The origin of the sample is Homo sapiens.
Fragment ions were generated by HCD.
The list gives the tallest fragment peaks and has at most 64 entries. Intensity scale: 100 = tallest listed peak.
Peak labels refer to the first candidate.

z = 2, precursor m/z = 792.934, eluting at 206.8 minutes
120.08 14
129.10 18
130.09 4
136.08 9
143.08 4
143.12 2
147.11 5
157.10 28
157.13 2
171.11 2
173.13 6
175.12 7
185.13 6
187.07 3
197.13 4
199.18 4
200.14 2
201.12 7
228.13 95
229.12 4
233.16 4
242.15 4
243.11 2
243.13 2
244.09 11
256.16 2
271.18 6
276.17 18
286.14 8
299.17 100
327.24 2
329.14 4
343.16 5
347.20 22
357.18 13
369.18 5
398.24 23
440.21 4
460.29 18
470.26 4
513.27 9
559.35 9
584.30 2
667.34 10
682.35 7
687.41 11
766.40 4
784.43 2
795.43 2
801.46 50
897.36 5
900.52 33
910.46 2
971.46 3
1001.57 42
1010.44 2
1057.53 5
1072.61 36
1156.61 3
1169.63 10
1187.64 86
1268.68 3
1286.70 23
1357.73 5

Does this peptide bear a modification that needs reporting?
Yes. Modification(s): carbamylation on the N-terminus.

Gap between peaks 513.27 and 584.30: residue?
They sit 71.03 apart, and that matches alanine (A) (residue mass 71.04).

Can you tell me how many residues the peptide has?
A total of 15 residues.

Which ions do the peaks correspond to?
  175.12 y1
  687.41 y6
  801.46 y7
  900.52 y8
  1001.57 y9
  1072.61 y10
  1187.64 y11
  1286.70 y12
  1357.73 y13
  157.10 b1
  228.13 b2
  299.17 b3
  398.24 b4
  513.27 b5
  584.30 b6
  1169.63 y11-H2O
  1268.68 y12-H2O
  667.34 b7-H2O
  766.40 b8-H2O
  129.10 a1
  200.14 a2
  271.18 a3
  143.08 internal AA
  143.12 internal AV-CO
  157.13 internal AL-CO
  171.11 internal AV
  173.13 internal TV-CO
  185.13 internal AL
  187.07 internal DA
  201.12 internal TV
  242.15 internal AAV
  256.16 internal ALA
  286.14 internal AVD
  357.18 internal AAVD

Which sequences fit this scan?
(carb)-LAAVDATVNKALAER (confident)

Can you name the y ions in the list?
y1, y6, y7, y8, y9, y10, y11, y12 and y13.

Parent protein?
Protein disulfide-isomerase A5 (PDIA5, Q14554), residues 332 to 346.

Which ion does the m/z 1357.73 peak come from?
The peak at m/z 1357.73 is the ion y13, which here means the last 13 residues (AVDATVNKALAER), charge 1+.

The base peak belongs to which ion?
The ion observed at m/z 299.17 is b3. It represents the first 3 residues (LAA), charge 1+.